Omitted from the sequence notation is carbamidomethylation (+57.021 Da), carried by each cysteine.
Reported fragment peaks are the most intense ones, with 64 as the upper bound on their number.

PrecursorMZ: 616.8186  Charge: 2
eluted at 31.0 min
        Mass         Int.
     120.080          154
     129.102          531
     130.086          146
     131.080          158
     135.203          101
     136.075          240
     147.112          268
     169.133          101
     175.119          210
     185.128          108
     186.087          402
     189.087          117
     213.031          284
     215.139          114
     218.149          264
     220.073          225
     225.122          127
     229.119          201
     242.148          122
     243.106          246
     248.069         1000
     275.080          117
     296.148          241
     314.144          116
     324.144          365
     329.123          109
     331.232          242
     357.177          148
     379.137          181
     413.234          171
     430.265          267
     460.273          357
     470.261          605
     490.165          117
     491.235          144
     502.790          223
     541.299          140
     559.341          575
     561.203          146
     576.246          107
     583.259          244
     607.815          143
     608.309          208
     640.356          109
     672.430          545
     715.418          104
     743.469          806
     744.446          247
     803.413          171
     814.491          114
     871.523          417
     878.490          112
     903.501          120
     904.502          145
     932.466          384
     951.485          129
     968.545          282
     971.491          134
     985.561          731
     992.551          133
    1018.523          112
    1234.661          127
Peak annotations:
  147.112 y1
  218.149 y2
  331.232 y3
  460.273 y4
  559.341 y5
  672.430 y6
  743.469 y7
  871.523 y8
  985.561 y9
  248.069 b2
  490.165 b4
  561.203 b5
  129.102 y1-H2O
  130.086 y1-NH3
  968.545 y9-NH3
  220.073 a2
  607.815 precursor-H2O^2
  608.309 precursor-NH3^2
  185.128 int AI
  229.119 int VE
  243.106 int NQ
  275.080 int CN
  314.144 int NQA
  413.234 int AIVE
Match: SCNQAIVELAK
Certainty: 99%
Modified residues: only the fixed ones
Calculated mass: 1231.6231 Da
Precursor error: -0.3 ppm
Explained intensity: 53%
Bond coverage: 9 of 10
Protein match: Pumilio domain-containing protein 12 (puf-12, Q09622)
Residues: 646-656
Protein's organism: Caenorhabditis elegans
Stretches of unproven order: S1-C2

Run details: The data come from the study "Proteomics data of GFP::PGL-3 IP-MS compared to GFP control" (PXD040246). The sample was obtained from Caenorhabditis elegans. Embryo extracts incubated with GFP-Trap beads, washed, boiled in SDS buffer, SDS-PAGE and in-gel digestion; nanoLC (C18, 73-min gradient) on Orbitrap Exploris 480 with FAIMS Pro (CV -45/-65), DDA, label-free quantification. Conditions of this sample: material: embryos; treatment: heat stress (26 °C); extract: GFP-Trap immunoprecipitation. The sample was digested using trypsin. Tandem mass spectra were obtained on Orbitrap Exploris 480 by means of HCD fragmentation.